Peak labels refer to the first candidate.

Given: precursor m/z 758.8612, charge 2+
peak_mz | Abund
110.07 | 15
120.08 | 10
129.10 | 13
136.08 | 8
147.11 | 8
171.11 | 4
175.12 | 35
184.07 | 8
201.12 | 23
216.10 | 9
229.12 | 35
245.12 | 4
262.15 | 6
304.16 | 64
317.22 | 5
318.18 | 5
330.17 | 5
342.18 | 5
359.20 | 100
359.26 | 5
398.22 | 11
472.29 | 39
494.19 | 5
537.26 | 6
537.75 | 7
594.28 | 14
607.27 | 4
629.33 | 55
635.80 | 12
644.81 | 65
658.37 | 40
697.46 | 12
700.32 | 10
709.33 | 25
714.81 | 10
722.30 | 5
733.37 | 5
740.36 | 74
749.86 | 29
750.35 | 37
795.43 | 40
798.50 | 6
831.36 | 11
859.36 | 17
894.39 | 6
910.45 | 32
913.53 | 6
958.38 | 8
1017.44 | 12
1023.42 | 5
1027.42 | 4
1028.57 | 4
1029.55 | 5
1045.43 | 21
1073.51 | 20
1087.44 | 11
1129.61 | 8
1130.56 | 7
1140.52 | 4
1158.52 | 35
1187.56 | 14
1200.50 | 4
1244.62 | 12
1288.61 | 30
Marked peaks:
175.12,y1 +R
262.15,y2 +S
359.20,y3 +P
472.29,y4 +L
658.37,y5 +W
795.43,y6 +H
398.22,y6²⁺
910.45,y7 +D
1073.51,y8 +Y
537.26,y8²⁺
1187.56,y9 +N
594.28,y9²⁺
1288.61,y10 +T
644.81,y10²⁺
709.33,y11²⁺ +E
229.12,b2 +VE
330.17,b3 +T
607.27,b5 +NY
722.30,b6 +D
859.36,b7 +H
1045.43,b8 +W
1158.52,b9 +L
245.12,y2-NH3
342.18,y3-NH3
635.80,y10-H2O²⁺
700.32,y11-H2O²⁺
1027.42,b8-H2O
1140.52,b9-H2O
201.12,a2
831.36,a7
1017.44,a8
749.86,parent-H2O²⁺
750.35,parent-NH3²⁺
216.10,internal-TN
494.19,internal-TNYD
110.07,imm. H
136.08,imm. Y
Top candidate: VETNYDHWLPSR
Estimated probability: 0.99
Modifications: none | Elemental formula: C68H97N19O21 | Monoisotopic mass: 1515.7106 Da | Precursor mass error: -1.8 ppm | Share of listed intensity explained: 68% | Order not shown by the fragments: none

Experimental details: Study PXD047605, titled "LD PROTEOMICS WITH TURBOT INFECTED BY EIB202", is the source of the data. Sample from Scophthalmus maximus. Sample conditions: material: liver lipid droplets; time: 48 hours post-injection; treatment: PBS injection (control). Protease for the digest: trypsin. Fragmentation by HCD; spectra measured on Q Exactive HF.